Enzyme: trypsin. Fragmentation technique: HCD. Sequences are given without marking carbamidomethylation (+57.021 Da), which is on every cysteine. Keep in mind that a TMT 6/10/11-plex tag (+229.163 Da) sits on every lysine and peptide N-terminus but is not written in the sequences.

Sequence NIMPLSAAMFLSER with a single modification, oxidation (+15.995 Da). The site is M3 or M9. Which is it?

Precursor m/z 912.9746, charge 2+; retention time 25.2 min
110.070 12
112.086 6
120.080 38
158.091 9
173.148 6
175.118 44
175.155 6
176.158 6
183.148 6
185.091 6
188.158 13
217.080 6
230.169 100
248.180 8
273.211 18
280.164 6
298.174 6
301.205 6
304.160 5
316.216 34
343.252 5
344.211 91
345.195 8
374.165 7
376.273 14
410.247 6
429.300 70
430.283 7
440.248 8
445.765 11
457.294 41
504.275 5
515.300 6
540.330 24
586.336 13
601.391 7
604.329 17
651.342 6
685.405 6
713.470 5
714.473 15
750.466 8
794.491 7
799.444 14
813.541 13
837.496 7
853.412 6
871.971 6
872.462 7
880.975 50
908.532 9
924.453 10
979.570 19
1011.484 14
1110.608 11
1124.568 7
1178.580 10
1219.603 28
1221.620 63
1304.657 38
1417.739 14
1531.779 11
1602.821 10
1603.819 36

Position of the modification: M3. Written out: NIM[Oxidation]PLSAAMFLSER. A modification at M3 accounts for b(3) at 604.329, y(9) at 1011.484 and y(11) at 1221.620, whereas one at M9 does not.

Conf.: very strong
Peak identities: y(1) (175.118); y(2) (304.160); y(4) (504.275); y(5) (651.342); y(7) (853.412); y(8) (924.453); y(9) (1011.484); y(10) (1124.568); y(11) (1221.620); b(1) (344.211); b(2) (457.294); b(3) (604.329); y(1)-NH3 (158.091); y(3)-NH3 (374.165); b(3)-CH4SO (540.330); b(5)-CH4SO (750.466); b(6)-CH4SO (837.496); b(7)-CH4SO (908.532); b(8)-CH4SO (979.570); b(9)-CH4SO (1110.608); b(10)-NH3 (1304.657); b(11)-NH3 (1417.739); a(1) (316.216); a(2) (429.300); parent-CH4SO 2+ (880.975); int SE (217.080); int PLS-H2O (280.164); int PLS (298.174); int PLSAA (440.248); immonium R-NH3 (112.086); immonium F (120.080); tag ion (230.169)